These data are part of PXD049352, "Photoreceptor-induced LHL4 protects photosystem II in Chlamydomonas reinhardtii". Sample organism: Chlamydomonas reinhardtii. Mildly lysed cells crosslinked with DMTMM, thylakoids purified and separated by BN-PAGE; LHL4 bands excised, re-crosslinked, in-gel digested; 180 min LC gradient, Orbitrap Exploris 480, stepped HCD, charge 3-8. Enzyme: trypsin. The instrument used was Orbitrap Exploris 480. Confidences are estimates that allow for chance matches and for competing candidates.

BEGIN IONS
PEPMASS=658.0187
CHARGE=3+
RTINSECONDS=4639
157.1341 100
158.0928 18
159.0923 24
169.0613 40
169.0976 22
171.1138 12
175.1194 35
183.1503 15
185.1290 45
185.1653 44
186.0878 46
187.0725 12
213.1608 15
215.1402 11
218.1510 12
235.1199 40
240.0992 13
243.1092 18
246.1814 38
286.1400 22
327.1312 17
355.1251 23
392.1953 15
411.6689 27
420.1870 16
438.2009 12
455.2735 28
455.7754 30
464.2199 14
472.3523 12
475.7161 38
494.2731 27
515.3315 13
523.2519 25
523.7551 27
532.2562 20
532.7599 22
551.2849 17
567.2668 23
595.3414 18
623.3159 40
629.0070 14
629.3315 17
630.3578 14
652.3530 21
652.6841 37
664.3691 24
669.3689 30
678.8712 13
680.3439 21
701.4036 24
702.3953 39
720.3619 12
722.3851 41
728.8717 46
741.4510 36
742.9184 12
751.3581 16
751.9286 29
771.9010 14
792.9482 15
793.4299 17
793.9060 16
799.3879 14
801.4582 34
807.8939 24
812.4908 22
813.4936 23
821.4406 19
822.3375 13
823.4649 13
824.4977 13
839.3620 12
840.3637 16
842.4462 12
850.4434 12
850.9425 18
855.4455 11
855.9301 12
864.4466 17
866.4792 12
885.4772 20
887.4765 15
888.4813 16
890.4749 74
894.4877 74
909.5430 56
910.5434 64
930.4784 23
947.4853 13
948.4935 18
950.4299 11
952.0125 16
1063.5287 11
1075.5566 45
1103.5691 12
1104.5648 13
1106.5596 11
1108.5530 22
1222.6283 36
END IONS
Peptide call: ANGEVVVDKIPAGPDLIVK with a calcium ion in place of two protons (+37.947 Da) (unlocalised), 90%
Source protein: Cytochrome f (petA, P23577); Observed mass: 1971.034 Da
Fragment assignments: a2+ 158.0928, b2-NH3+ 169.0613, b2+ 186.0878, b3+ 243.1092, y2+ 246.1814, int GEV 286.1400, b4-NH3+ 355.1251, int PAGPD 438.2009, y9++ 455.2735, y9++ M+1 455.7754, y4+ 472.3523, b9++ 475.7161, b10-H2O++ 523.2519, b10-NH3++ 523.7551, b10++ 532.2562, b10++ M+1 532.7599, int PAGPDL 551.2849, y12++ 652.3530, b7+ 669.3689, y7+ 741.4510, y14-NH3++ 742.9184, y8+ 812.4908, y8+ M+1 813.4936, b8+ 822.3375, y17-NH3++ 885.4772, y9+ 909.5430, y9+ M+1 910.5434, b9+ 950.4299